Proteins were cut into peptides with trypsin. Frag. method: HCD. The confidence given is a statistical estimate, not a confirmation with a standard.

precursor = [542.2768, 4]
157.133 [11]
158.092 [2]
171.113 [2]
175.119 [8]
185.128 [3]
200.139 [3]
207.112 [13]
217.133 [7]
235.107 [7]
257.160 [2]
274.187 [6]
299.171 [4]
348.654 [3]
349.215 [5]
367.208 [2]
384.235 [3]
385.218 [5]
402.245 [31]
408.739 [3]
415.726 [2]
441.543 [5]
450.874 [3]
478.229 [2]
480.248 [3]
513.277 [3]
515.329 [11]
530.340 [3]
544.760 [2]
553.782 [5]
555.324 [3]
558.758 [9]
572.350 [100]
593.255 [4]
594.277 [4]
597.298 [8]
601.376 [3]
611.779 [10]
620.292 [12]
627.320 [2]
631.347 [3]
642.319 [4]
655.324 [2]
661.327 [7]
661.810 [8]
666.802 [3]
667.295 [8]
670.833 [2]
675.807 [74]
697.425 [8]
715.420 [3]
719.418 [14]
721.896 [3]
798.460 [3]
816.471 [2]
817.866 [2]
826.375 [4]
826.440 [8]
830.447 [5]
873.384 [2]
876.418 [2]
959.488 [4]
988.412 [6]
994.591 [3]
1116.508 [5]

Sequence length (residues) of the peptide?
18 residues in total.

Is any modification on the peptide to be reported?
Nope.

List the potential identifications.
#1 YAKDDMNIRDQPFGIQVR, 99%

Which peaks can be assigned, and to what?
175.119  y1
274.187  y2
402.245  y3
515.329  y4
572.350  y5
719.418  y6
816.471  y7
408.739  y7²⁺
721.896  y12²⁺
235.107  b2
478.229  b4
593.255  b5
611.779  b10²⁺
675.807  b11²⁺
450.874  b11³⁺
826.375  b14²⁺
158.092  y1-NH3
257.160  y2-NH3
384.235  y3-H2O
385.218  y3-NH3
555.324  y5-NH3
666.802  b11-H2O²⁺
667.295  b11-NH3²⁺
817.866  b14-NH3²⁺
207.112  a2
171.113  internal GI
200.139  internal AK
299.171  internal GIQ
513.277  internal IRDQ